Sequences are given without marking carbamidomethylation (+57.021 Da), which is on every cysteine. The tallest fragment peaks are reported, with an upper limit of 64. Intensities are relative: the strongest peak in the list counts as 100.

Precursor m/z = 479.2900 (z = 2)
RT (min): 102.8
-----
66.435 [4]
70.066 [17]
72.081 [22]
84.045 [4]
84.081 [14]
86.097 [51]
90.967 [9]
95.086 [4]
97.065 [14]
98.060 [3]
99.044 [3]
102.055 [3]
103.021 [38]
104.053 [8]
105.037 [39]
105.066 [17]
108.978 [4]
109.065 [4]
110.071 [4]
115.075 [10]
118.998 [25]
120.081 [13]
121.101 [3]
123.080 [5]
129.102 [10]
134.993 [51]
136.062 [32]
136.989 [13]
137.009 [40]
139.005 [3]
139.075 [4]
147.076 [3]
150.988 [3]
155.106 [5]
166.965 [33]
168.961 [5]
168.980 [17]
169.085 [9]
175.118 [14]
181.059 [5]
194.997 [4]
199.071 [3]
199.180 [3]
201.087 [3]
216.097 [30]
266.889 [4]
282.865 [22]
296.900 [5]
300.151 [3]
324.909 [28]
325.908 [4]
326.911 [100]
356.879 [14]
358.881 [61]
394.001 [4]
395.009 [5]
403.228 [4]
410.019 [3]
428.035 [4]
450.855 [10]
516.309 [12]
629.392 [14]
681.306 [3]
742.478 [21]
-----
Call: SQLLILDR (0.90); alternatively SQLLIIDR (0.05)
Mass alone cannot separate the I and L versions.
Chemical formula: C42H76N12O13 | Matched intensity: 17% | Backbone bonds with an ion: 5 of 7 | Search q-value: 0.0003 | Precursor neutral mass: 956.565 Da
Identified fragments (best match): 84.045: immonium Q-17, 86.097: immonium L/I, 175.118: y1, 199.071: b2-17, 216.097: b2, 403.228: y3, 516.309: y4, 629.392: y5, 742.478: y6

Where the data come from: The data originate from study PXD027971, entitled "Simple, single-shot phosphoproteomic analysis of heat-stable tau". The study's record names Macaca mulatta and Rattus norvegicus. Protease used: trypsin. Spectra were acquired on Q Exactive.